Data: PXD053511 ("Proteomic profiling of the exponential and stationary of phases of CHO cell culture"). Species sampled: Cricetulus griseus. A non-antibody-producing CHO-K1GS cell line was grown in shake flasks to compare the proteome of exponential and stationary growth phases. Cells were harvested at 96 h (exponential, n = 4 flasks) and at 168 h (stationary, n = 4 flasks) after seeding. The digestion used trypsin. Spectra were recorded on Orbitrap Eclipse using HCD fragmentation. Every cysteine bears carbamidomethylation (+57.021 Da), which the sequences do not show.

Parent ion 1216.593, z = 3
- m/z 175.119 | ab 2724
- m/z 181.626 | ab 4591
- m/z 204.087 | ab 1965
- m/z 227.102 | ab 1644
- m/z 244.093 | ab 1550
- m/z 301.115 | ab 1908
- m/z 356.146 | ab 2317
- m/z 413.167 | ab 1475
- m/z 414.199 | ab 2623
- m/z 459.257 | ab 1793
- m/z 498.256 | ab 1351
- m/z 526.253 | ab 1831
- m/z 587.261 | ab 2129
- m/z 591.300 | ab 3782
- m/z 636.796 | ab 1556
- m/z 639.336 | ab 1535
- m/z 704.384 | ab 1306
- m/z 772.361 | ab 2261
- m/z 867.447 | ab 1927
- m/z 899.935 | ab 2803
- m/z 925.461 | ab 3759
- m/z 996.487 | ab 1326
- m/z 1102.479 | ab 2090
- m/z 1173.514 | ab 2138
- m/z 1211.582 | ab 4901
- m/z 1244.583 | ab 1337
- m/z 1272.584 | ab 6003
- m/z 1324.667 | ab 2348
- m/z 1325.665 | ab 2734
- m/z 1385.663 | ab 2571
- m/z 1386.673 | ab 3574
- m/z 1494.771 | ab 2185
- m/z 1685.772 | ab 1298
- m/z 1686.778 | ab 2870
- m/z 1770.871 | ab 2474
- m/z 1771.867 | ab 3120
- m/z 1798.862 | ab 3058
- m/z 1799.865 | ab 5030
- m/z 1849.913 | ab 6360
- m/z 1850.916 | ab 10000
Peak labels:
- y5, 591.300
- y6, 704.384
- y7, 867.447
- y8, 996.487
- y10, 1211.582
- y11, 1324.667
- y13, 1494.771
- y16, 1849.913
- y16^2, 925.461
- b8, 772.361
- b12, 1102.479
- b13, 1173.514
- b13^2, 587.261
- b14, 1272.584
- b14^2, 636.796
- b15, 1385.663
- b18, 1685.772
- b19, 1798.862
- b19^2, 899.935
- a14, 1244.583
- a19, 1770.871
- internal-PE, 227.102
- internal-EN, 244.093
- internal-GEN, 301.115
- internal-PEE, 356.146
- internal-PEEG, 413.167
- internal-LGEN, 414.199
- internal-PEEGL, 526.253
- internal-PEEGLL, 639.336
- y11 isotope, 1325.665
- b15 isotope, 1386.673
- a19 isotope, 1771.867
- b19 isotope, 1799.865
- y16 isotope, 1850.916
Top candidate: ARETGGAEGTGDAVLGENIPEEGLLSQEYISEVEK [highly likely]
PTMs: none; Formula: C154H247N41O61; Calculated mass: 3646.7486 Da; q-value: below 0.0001